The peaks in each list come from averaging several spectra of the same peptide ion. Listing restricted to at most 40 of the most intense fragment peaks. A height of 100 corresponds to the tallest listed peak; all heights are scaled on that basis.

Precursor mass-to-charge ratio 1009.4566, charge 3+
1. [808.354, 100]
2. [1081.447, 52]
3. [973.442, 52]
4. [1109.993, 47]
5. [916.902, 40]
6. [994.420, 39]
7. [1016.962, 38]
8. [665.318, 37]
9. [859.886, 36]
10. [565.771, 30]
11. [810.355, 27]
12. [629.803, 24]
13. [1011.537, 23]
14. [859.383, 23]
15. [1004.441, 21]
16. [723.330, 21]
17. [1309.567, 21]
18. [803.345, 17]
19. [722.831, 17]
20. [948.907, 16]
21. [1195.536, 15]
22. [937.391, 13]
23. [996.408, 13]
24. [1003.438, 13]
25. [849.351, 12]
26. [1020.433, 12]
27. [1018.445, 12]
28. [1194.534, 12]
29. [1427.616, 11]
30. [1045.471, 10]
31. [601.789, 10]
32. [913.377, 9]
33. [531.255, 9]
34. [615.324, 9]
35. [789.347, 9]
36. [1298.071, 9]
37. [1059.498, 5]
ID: LHGHAVAAAC[+57.0215]AAAGADC[+57.0215]LDISGEPEFMER [highly likely]
PTMs: carbamidomethylation on C10 and carbamidomethylation on C17 | Calculated monoisotopic mass: 3025.3481 Da | Matched intensity: 80% | Stretches of unproven order: L1-V6, A7-A11, C17-L18, P24-R29
Interpreted peaks: 808.35 = y6, 937.39 = y7, 994.42 = y8, 1081.45 = y9, 1194.53 = y10, 1309.57 = y11, 849.35 = y14^2, 913.38 = y16^2, 948.91 = y17^2, 615.32 = b6, 1059.50 = b11, 565.77 = b12^2, 629.80 = b14^2, 665.32 = b15^2, 722.83 = b16^2, 859.38 = b18^2, 916.90 = b19^2, 973.44 = b20^2, 1016.96 = b21^2, 1045.47 = b22^2, 1109.99 = b23^2, 1003.44 = precursor-H2O^3, 723.33 = b16^2 13C, 859.89 = b18^2 13C, 1195.54 = y10 13C

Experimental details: The sample under study is from Zea mays. Ion dissociation was performed by CID.